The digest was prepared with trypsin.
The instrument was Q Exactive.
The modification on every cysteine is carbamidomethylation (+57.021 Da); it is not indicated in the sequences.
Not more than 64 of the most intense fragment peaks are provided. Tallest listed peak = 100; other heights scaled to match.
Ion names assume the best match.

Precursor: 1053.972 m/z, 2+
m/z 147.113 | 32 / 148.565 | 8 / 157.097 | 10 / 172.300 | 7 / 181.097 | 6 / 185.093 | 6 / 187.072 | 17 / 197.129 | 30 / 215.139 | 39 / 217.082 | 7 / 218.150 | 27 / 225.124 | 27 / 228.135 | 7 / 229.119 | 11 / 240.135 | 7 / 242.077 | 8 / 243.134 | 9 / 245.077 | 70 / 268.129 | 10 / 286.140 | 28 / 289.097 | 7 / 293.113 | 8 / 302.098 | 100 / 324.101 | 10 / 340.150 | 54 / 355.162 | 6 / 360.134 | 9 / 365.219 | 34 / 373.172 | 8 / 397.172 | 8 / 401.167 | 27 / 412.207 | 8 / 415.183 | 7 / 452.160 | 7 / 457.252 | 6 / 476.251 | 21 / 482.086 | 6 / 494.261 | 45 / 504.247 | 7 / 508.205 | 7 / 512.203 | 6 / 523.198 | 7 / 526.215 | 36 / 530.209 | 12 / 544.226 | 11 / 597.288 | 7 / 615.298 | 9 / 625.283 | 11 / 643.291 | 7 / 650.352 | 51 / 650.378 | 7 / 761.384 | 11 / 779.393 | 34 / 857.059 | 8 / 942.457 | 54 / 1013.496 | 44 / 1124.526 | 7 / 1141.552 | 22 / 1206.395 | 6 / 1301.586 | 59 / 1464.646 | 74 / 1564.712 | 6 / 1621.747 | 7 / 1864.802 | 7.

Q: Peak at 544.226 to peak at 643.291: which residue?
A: A gap of 99.065 fits valine (V), residue mass 99.068.

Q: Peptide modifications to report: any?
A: Nope.

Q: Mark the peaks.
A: 147.113 y1; 157.097 int(GV); 187.072 int(EG); 215.139 a2; 217.082 int(DE-CO); 218.150 y2; 225.124 b2-H2O; 229.119 int(LD); 243.134 b2; 245.077 int(DE); 268.129 int(EGV-H2O); 286.140 int(EGV); 289.097 int(CQ); 293.113 int(YE); 302.098 int(DEG); 324.101 int(YC); 340.150 b3-H2O; 360.134 int(CQA); 365.219 y3; 401.167 int(DEGV); 415.183 int(LDEG); 452.160 int(YCQ); 476.251 y4-H2O; 494.261 y4; 523.198 int(YCQA); 526.215 b5-H2O; 544.226 b5; 615.298 a6; 625.283 b6-H2O; 643.291 b6; 650.352 y6; 761.384 y7-H2O; 779.393 y7; 942.457 y8; 1013.496 y9; 1124.526 y10-NH3; 1141.552 y10; 1301.586 y11; 1464.646 y12; 1864.802 y16

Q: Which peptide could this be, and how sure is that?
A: ELDEGVYCQAYEGVEFAK (confidence 95%)